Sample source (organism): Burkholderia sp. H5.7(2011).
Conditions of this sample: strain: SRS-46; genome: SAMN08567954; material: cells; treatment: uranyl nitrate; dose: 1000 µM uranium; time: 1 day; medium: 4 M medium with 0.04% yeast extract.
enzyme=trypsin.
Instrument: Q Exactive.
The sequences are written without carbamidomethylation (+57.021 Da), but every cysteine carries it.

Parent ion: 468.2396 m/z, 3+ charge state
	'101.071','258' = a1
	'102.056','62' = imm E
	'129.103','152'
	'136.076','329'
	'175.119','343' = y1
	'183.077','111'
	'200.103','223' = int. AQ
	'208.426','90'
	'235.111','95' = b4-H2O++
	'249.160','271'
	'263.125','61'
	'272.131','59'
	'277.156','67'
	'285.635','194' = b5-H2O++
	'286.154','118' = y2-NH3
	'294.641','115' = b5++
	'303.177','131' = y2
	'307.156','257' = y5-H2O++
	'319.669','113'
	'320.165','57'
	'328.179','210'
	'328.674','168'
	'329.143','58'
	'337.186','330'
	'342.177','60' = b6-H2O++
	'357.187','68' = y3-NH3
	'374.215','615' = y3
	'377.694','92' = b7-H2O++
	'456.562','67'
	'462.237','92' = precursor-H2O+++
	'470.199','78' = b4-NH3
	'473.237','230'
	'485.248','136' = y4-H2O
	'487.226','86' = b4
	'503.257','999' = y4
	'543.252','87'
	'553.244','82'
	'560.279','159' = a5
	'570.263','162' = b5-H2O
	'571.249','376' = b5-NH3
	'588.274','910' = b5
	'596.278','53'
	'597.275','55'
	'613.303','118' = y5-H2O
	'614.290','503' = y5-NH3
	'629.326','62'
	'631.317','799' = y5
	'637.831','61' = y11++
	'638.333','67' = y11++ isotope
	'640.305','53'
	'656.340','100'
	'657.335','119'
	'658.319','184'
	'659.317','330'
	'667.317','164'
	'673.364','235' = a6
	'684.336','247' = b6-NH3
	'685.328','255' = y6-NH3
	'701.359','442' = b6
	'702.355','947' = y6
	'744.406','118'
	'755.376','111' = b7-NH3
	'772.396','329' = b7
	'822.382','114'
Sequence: QSRDTIAQEAQR (prob. 99%)
Mods: none
Chemical formula: C55H95N21O22
Explained intensity: 71%
Neutral mass: 1401.697 Da
Residues the ladder does not order: S2-D4